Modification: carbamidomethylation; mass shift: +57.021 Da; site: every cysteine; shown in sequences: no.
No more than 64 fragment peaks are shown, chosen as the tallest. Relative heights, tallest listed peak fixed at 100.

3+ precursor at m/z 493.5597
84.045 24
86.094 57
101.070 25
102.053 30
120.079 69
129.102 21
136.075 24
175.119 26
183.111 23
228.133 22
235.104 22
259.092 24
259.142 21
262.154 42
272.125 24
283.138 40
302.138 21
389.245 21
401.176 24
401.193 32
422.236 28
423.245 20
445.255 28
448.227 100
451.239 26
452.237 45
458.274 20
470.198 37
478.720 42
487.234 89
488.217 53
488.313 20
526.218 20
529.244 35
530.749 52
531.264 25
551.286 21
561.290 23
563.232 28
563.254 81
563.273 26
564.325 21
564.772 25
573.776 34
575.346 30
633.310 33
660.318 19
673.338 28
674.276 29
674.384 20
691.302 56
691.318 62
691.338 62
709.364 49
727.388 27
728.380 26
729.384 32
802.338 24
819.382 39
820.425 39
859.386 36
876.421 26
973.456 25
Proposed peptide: EAAFSPGQQDWSR, confident
Mods: none
Theoretical neutral mass: 1477.6586 Da
Mass error: -0.9 ppm
Bonds covered: 9 of 12
Stretches of unproven order: E1-A3, P6-G7
Peak annotations: y1 (175.12); y2 (262.15); y3 (448.23); y4 (563.25); y5 (691.32); y6 (819.38); y8 (973.46); y8^2 (487.23); y9^2 (530.75); b3 (272.13); y5-17 (674.28); y6-17 (802.34); y6-18^2 (401.19); y7-17 (859.39); y8-17^2 (478.72); b4-18 (401.18); b5-18 (488.22); Imm-E-18 (84.05); Imm-F (120.08)

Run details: Sampled organism(s): Homo sapiens. Conditions of this sample: material: induced pluripotent stem cells; strain: 32R1-P32. Proteolysis: trypsin. What were the spectra measured on? TripleTOF 5600.